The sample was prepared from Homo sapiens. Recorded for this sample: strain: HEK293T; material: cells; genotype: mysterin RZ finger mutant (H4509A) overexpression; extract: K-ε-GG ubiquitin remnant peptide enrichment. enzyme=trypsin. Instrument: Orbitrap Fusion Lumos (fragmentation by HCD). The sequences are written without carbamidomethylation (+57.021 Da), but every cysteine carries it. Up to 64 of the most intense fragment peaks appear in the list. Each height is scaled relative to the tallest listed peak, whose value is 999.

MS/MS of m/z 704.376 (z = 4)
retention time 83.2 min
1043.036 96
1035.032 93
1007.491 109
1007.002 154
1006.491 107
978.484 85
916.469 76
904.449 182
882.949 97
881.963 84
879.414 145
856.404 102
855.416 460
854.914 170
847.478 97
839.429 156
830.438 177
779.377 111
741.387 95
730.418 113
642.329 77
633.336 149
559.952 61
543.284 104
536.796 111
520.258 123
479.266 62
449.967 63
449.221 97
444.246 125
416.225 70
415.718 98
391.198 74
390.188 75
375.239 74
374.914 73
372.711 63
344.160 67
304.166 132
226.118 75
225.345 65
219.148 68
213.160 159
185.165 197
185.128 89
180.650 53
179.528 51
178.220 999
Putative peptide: VIVFDGVPSK[GG]NTVANSPQTLLAGMNK
ID confidence: 90%
PTMs: a diglycine remnant of ubiquitin on K10; Chemical formula: C123H204N34O39S; Theoretical neutral mass: 2813.4746 Da; Explained intensity: 27%; Bond coverage: 8 of 25; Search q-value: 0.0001; Source protein: ATP-binding cassette sub-family E member 1 (ABCE1, P61221); Position in protein: 532-557; Precursor neutral mass: 2813.475 Da; Order not fixed by the main ion series: V1-I2, V3-V7, P8-S16, P17-Q18, G23-K26
Assignments: 449.221 = y4 | 520.258 = y5 | 633.336 = y6 | 847.478 = y8 | 536.796 = y10++ | 1043.036 = y19++ | 213.160 = b2 | 730.418 = b7 | 1035.032 = b19++ | 830.438 = y8-NH3 | 415.718 = y8-NH3++ | 479.266 = y9-H2O++ | 185.165 = a2 | 741.387 = PSK[GG]NTV internal